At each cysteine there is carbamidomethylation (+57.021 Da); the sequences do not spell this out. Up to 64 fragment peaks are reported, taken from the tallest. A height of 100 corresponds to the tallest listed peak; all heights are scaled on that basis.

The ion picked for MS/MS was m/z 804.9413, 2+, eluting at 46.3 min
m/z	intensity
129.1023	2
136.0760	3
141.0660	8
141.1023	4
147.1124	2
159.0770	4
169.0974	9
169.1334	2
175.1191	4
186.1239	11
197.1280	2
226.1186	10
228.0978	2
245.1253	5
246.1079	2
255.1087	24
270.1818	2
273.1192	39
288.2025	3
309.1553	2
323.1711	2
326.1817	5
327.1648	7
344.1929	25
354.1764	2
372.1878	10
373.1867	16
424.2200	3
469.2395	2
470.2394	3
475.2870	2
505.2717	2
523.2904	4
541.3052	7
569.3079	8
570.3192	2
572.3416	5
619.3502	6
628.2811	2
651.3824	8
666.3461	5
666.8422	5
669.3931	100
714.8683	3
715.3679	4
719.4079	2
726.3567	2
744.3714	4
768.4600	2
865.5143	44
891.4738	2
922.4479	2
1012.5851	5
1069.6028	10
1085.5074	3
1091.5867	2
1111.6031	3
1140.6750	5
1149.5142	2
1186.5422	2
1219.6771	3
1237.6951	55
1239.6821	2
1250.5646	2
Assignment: GTNVPAGFPVPPGATVK (0.99)
Mods: none | Molecular formula: C74H117N19O21 | Calculated mass: 1607.8671 Da | Precursor error: +0.6 ppm | Share of listed intensity explained: 83% | Backbone bonds with an ion: 12 of 16 | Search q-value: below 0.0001 | Source protein: Uncharacterized protein (FRAAL6191, Q0RCL0) | Residues: 104-120
What each peak is: 147.1124 is y1, 475.2870 is y5, 572.3416 is y6, 669.3931 is y7, 768.4600 is y8, 865.5143 is y9, 1012.5851 is y10, 1069.6028 is y11, 1237.6951 is y13, 619.3502 is y13^2, 159.0770 is b2, 273.1192 is b3, 372.1878 is b4, 469.2395 is b5, 744.3714 is b8, 129.1023 is y1-H2O, 651.3824 is y7-H2O, 1219.6771 is y13-H2O, 141.0660 is b2-H2O, 255.1087 is b3-H2O, 354.1764 is b4-H2O, 726.3567 is b8-H2O, 245.1253 is a3, 344.1929 is a4, 141.1023 is int. PA-CO, 169.0974 is int. PA, 169.1334 is int. VP-CO, 197.1280 is int. VP, 226.1186 is int. PAG, 323.1711 is int. PPGA, 327.1648 is int. PGAT, 373.1867 is int. PAGF, 424.2200 is int. PPGAT, 470.2394 is int. PAGFP, 523.2904 is int. PPGATV, 569.3079 is int. PAGFPV

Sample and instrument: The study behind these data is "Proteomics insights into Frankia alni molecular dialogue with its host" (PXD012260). Derived from Frankia alni ACN14a. Recorded for this sample: strain: ACN14a. The sample was digested using trypsin. Acquisition instrument: Q Exactive.